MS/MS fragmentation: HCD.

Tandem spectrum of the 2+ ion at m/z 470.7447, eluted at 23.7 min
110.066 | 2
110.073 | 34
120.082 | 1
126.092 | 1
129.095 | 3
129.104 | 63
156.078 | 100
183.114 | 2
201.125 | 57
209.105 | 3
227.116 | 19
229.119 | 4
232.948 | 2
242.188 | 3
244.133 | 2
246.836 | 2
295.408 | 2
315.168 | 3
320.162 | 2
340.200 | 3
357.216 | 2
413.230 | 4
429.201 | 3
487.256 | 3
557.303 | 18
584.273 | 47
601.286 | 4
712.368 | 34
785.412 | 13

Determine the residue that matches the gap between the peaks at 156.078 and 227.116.
Observed difference: 71.038. Matching residue: alanine (A). Residue mass: 71.037.

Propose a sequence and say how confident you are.
DIKDEIAH
Certainty: very strong

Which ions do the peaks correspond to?
156.078 y(1) | 201.125 a(2) | 584.273 y(5) | 712.368 y(6) | 110.073 immonium H | 227.116 y(2) | 785.412 b(7) | 229.119 b(2) | 413.230 y(7)^2 | 601.286 b(5) | 209.105 y(2)-H2O | 340.200 y(3) | 429.201 internal-DEIA | 242.188 internal-IK | 357.216 b(3) | 244.133 internal-KD